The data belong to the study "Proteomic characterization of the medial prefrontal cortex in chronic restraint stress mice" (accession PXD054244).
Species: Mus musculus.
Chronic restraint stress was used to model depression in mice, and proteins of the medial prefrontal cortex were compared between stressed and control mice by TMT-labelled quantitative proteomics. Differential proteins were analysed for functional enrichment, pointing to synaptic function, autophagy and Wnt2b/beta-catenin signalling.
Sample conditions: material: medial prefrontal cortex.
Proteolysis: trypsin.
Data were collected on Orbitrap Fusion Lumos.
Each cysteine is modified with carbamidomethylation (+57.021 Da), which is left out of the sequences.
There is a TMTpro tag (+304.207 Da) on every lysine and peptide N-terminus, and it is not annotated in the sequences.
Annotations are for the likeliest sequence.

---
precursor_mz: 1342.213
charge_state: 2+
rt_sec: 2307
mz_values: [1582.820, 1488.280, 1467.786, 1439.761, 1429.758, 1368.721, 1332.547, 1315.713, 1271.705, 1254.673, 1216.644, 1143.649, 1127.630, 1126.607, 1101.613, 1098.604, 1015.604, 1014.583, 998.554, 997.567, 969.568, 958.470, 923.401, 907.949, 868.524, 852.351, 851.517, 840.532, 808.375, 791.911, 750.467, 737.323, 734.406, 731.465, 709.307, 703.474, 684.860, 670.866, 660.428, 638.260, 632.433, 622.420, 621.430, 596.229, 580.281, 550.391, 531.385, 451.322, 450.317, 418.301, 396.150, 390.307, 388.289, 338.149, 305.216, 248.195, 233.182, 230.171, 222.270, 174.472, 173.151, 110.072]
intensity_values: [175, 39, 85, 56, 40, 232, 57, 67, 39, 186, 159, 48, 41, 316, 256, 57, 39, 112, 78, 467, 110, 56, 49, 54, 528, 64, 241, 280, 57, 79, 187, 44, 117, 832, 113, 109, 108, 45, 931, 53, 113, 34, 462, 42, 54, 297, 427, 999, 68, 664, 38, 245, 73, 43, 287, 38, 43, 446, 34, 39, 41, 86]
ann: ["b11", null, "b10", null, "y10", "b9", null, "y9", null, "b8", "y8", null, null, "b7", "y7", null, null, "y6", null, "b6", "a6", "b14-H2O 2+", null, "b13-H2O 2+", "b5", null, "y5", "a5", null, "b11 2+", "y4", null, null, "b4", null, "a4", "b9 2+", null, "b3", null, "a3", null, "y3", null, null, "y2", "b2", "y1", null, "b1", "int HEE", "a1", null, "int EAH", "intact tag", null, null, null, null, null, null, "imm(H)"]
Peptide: LLEAHEEQNVDSYTEAVK
Confidence: confident
Not ruled out: none
Formula: C105[13C]14H189N25[15N]4O40; From protein: Alpha-soluble NSF attachment protein (Napa, Q9DB05); Measured neutral mass: 2682.411 Da